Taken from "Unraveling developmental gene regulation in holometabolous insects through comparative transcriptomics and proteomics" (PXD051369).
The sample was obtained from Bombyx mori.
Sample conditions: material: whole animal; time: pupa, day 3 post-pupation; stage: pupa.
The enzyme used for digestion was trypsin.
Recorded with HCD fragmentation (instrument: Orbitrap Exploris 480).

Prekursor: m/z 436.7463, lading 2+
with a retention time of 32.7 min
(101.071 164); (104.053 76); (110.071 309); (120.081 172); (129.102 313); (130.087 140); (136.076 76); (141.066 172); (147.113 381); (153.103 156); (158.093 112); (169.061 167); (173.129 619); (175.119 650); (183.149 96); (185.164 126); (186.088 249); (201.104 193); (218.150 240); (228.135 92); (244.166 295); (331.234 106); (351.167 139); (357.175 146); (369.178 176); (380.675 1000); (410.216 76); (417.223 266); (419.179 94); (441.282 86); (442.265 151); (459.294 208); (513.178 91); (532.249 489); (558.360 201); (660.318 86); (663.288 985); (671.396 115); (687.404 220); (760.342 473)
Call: ANEVQIAK, probability 0.99
Modifications: none; Share of listed intensity explained: 29%; Bond coverage: 6 of 7; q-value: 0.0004; Precursor neutral mass: 871.478 Da; Residues whose order the peaks leave open: A1-N2
Peak assignments:
(101.071 164) imm(Q); (104.053 76) unknown; (110.071 309) unknown; (120.081 172) unknown; (129.102 313) y1-H2O; (130.087 140) y1-NH3; (136.076 76) unknown; (141.066 172) unknown; (147.113 381) y1; (153.103 156) unknown; (158.093 112) a2; (169.061 167) b2-NH3; (173.129 619) unknown; (175.119 650) unknown; (183.149 96) unknown; (185.164 126) unknown; (186.088 249) b2; (201.104 193) unknown; (218.150 240) y2; (228.135 92) unknown; (244.166 295) unknown; (331.234 106) y3; (351.167 139) unknown; (357.175 146) EVQ internal; (369.178 176) unknown; (380.675 1000) unknown; (410.216 76) unknown; (417.223 266) unknown; (419.179 94) unknown; (441.282 86) y4-H2O; (442.265 151) y4-NH3; (459.294 208) y4; (513.178 91) unknown; (532.249 489) unknown; (558.360 201) y5; (660.318 86) unknown; (663.288 985) unknown; (671.396 115) unknown; (687.404 220) y6; (760.342 473) unknown
Likely interfering peptide: LPMDNQR [z=2] - y1 175.119, y3 417.223, y4 532.249, y5 663.288, y6 760.342